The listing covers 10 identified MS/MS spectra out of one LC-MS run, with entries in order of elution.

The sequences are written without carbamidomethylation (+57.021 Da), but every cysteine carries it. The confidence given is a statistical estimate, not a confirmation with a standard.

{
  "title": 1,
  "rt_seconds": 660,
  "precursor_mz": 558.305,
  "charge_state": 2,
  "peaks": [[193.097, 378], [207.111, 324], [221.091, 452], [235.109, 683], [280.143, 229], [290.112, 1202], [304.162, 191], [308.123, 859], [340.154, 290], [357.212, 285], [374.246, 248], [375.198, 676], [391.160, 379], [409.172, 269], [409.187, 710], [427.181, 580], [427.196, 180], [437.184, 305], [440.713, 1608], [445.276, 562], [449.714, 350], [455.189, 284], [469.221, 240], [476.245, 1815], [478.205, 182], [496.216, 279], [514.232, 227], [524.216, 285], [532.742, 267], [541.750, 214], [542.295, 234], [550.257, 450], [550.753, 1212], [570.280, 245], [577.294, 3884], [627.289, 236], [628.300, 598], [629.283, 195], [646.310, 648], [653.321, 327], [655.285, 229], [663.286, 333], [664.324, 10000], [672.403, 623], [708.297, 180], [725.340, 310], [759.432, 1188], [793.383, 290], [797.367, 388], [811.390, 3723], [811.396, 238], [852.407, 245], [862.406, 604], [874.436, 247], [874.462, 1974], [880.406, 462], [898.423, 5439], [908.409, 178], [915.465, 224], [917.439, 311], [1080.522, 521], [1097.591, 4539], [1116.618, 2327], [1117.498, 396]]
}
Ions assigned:
y_3-NH3	357.212
b_4-NH3	427.181
y_4	445.276
y_5-NH3	542.295
b_6-H2O	653.321
y_6	672.403
b_7-NH3	725.340
y_7	759.432
y_8	874.462
Sequence: QIDSLNAQVK - 0.90

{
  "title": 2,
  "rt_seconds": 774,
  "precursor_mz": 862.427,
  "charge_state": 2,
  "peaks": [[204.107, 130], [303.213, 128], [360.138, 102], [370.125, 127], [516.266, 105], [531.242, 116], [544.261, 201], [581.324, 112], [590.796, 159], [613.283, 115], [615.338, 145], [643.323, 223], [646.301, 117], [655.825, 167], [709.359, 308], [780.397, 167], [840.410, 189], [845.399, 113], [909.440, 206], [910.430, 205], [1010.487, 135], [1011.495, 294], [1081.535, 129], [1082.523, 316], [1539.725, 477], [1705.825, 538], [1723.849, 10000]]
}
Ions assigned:
y_2	303.213
a_5	516.266
b_5	544.261
y_10(2+)	590.796
b_6	643.323
y_5	709.359
y_6	780.397
y_7	909.440
y_8	1010.487
y_9	1081.535
y_13	1539.725
prec	1723.849
Sequence: ALTEEVATEAENYRK - 0.90

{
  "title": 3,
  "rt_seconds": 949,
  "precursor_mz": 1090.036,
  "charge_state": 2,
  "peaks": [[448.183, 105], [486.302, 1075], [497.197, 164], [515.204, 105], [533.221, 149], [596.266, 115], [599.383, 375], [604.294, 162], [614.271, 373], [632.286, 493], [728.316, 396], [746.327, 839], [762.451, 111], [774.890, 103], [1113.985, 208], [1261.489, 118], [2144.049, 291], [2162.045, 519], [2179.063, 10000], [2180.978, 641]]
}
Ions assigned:
y_4	486.302
b_6-H2O	515.204
b_6	533.221
y_5	599.383
a_7	604.294
b_7-H2O	614.271
b_7	632.286
b_8-H2O	728.316
b_8	746.327
y_6	762.451
prec	2179.063
Sequence: EGTTSGVNPSTANSNYLPLTR - 0.90

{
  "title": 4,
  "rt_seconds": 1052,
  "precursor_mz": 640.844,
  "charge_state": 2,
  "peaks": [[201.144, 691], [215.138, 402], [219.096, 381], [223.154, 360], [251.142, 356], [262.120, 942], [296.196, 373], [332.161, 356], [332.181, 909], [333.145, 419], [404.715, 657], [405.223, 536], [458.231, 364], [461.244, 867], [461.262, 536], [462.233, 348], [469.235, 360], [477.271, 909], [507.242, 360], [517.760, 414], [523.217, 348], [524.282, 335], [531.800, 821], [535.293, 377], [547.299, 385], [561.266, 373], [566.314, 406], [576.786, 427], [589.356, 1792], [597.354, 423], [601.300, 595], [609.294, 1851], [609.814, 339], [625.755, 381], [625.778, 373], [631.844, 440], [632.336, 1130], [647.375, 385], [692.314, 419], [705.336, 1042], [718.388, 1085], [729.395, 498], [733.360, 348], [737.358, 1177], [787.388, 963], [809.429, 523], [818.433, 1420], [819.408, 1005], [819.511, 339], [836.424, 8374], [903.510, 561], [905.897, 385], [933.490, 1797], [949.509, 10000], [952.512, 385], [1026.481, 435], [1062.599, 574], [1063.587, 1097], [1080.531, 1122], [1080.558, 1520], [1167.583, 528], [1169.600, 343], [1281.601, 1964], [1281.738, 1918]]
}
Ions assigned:
b_4	462.233
y_5	589.356
prec-H2O(2+)	631.844
prec-NH3(2+)	632.336
b_6	692.314
y_6	718.388
b_7-H2O	787.388
y_8	933.490
y_9	1080.558
y_10	1167.583
Sequence: ISFNTEISLEK - 0.90

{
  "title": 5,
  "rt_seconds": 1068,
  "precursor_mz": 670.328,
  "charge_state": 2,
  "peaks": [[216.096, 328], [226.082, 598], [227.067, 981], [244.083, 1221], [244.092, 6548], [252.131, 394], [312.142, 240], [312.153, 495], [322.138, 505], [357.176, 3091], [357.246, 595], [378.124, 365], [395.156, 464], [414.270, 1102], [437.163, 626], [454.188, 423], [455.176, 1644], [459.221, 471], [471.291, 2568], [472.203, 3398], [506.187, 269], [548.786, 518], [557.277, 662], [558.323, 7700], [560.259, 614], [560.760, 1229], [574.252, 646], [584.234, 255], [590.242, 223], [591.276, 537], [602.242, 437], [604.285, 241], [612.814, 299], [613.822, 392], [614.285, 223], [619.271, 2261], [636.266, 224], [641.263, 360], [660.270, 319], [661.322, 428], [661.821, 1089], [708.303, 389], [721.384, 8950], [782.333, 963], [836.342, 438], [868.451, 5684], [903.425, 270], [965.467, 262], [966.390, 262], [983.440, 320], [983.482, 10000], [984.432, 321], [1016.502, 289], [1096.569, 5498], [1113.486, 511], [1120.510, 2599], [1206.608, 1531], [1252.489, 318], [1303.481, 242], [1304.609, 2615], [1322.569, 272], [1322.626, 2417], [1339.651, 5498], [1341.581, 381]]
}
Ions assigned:
a_2	216.096
b_2-H2O	226.082
b_2-NH3	227.067
b_2	244.092
b_3	357.176
y_3	357.246
y_4	414.270
b_4-H2O	454.188
b_4-NH3	455.176
y_5	471.291
b_4	472.203
y_10(2+)	548.786
y_6	558.323
a_5	591.276
b_5-NH3	602.242
y_11(2+)	612.814
b_5	619.271
prec-H2O(2+)	661.322
prec-NH3(2+)	661.821
y_7	721.384
b_6	782.333
y_8	868.451
y_9-H2O	965.467
y_9	983.482
y_10	1096.569
y_11-H2O	1206.608
prec	1339.651
Sequence: DQLDFYSGGPLK - 0.99

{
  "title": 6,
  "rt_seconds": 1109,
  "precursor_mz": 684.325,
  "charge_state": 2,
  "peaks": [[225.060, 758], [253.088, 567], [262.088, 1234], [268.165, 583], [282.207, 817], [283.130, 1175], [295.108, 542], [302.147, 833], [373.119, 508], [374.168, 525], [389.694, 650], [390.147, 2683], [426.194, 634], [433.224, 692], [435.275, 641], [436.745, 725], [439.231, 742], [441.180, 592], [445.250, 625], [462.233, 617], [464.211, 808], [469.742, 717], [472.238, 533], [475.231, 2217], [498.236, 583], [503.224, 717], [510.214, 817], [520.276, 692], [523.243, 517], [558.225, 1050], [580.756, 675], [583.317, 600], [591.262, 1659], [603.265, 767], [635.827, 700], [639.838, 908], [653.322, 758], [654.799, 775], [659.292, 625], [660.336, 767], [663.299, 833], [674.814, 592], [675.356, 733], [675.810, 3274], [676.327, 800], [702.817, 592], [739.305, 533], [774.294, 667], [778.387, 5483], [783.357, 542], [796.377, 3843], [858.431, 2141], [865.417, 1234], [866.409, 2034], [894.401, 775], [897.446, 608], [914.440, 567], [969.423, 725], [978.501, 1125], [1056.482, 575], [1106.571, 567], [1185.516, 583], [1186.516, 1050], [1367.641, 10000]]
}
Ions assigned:
b_2	262.088
b_3-NH3	373.119
internal PFE	374.168
y_6(2+)	389.694
b_3	390.147
a_4	475.231
b_4	503.224
prec-NH3(2+)	675.810
y_6	778.387
y_7	865.417
y_8	978.501
y_9	1106.571
prec	1367.641
Sequence: M[Oxidation]NQLSPFEMVR - 0.90

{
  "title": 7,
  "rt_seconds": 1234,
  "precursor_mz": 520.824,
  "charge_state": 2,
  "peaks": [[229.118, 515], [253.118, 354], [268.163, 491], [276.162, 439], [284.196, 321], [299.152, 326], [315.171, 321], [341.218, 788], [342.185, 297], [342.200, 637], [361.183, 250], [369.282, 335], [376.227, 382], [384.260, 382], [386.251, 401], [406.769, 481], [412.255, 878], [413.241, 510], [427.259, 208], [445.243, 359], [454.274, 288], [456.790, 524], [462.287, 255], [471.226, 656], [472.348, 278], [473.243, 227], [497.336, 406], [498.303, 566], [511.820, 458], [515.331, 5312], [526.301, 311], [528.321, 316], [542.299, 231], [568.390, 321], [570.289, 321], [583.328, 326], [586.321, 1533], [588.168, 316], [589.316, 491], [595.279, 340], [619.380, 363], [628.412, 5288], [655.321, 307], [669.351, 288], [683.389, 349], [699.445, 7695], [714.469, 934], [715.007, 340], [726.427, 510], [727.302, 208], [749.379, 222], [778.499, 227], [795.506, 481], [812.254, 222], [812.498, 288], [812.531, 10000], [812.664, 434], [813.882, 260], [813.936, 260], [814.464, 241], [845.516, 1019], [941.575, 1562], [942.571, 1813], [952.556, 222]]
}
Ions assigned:
b_2	229.118
internal INL	341.218
b_3	342.200
y_3-NH3	384.260
y_7(2+)	406.769
internal LAIN	412.255
b_4	413.241
y_8-H2O(2+)	462.287
y_4-NH3	498.303
prec-H2O(2+)	511.820
y_4	515.331
y_5	628.412
y_6	699.445
y_7-NH3	795.506
y_7	812.531
y_8	941.575
Sequence: VELAINLIR - 0.99
Likely interfering peptide: VPMELVIIK [z=2] - y_4 472.348, y_6 714.469, y_7 845.516, y_8 942.571

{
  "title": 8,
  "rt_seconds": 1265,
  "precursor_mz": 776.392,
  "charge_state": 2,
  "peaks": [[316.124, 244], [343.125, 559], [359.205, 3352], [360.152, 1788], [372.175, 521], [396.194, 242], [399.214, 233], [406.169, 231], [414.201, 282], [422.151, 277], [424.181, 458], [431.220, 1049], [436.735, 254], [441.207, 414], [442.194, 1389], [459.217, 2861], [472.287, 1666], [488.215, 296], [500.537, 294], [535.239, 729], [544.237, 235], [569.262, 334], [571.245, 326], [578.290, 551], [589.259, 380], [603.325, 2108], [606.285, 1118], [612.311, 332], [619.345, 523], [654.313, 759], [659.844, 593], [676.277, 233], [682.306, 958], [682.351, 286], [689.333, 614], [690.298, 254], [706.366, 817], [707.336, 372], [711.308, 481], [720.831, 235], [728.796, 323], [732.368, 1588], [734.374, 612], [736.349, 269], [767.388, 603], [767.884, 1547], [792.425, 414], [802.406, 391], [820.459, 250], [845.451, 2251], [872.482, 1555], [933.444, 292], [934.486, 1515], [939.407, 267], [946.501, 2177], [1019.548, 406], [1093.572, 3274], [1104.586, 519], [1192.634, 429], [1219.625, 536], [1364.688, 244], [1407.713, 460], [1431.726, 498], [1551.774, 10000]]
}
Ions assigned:
b_4-NH3	343.125
y_3	359.205
b_4	360.152
a_5	431.220
b_5-H2O	441.207
b_5-NH3	442.194
b_5	459.217
y_4	472.287
a_6	578.290
b_6-NH3	589.259
y_5	603.325
b_6	606.285
y_12(2+)	682.351
b_7-H2O	689.333
b_7-NH3	690.298
b_7	707.336
y_6	732.368
prec-H2O(2+)	767.388
prec-NH3(2+)	767.884
b_8-H2O	802.406
y_7	845.451
y_8	946.501
y_9	1093.572
y_10	1192.634
prec	1551.774
Sequence: TSGNVFTLEMLPSR - 0.99

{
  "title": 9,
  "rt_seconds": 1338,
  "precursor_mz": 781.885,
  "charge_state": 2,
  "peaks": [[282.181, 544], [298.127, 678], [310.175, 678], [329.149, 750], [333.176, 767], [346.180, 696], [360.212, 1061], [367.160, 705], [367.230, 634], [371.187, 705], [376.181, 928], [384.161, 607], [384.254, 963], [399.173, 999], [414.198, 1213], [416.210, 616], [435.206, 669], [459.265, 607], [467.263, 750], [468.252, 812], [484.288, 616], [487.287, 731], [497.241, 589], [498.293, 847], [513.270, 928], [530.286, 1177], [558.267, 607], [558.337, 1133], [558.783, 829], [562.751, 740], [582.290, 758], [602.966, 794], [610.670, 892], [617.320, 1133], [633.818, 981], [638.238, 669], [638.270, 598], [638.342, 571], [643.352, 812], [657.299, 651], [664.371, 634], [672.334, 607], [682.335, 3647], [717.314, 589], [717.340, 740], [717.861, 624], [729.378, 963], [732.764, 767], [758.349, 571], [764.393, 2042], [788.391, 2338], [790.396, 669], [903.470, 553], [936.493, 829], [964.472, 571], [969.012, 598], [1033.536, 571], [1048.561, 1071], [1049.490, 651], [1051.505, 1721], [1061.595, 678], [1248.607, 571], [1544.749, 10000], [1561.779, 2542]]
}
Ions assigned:
y_3	346.180
b_4-NH3	367.160
y_4	459.265
y_5	558.337
y_11(2+)	633.818
y_12(2+)	682.335
y_13(2+)	717.861
b_7-NH3	758.349
y_7	788.391
y_9	1048.561
y_11-H2O	1248.607
Sequence: QAPSMFLDDVLNGR - 0.99

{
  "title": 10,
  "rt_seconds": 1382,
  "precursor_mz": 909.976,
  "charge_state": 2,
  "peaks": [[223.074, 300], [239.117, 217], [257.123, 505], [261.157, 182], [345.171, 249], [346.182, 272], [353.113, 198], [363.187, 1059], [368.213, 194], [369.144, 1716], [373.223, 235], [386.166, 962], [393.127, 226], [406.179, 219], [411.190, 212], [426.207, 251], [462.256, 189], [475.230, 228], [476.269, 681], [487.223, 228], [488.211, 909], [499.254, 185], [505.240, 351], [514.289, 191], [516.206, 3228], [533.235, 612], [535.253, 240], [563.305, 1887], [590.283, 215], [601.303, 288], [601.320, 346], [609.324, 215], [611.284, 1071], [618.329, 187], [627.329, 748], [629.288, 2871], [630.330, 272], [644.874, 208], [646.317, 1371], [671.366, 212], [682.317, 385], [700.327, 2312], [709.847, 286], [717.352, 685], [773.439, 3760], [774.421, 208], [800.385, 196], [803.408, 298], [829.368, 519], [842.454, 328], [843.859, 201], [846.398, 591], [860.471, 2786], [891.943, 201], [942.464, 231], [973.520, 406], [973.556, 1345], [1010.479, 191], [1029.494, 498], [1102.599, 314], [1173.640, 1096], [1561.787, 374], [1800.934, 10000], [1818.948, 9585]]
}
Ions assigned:
b_2-H2O	239.117
b_2	257.123
internal FL	261.157
y_3	363.187
b_3-NH3	369.144
b_3	386.166
y_4	476.269
a_4	505.240
b_4-NH3	516.206
b_4	533.235
y_5	563.305
b_5-NH3	629.288
b_5	646.317
b_6-NH3	700.327
b_6	717.352
y_7	773.439
b_7-NH3	829.368
y_8-H2O	842.454
b_7	846.398
y_8	860.471
b_8-NH3	942.464
y_9	973.556
b_9-NH3	1029.494
y_10	1102.599
y_11	1173.640
prec	1818.948
Sequence: QQEFLAELSPLSLESK - 0.99

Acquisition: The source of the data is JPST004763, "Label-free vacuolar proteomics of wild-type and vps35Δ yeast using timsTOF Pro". The sample was taken from Saccharomyces cerevisiae. Sample details: strain: BY4741; material: isolated vacuoles; genotype: vps35 deletion; time: stationary phase. The protease used was trypsin. Analysis was carried out on timsTOF Pro.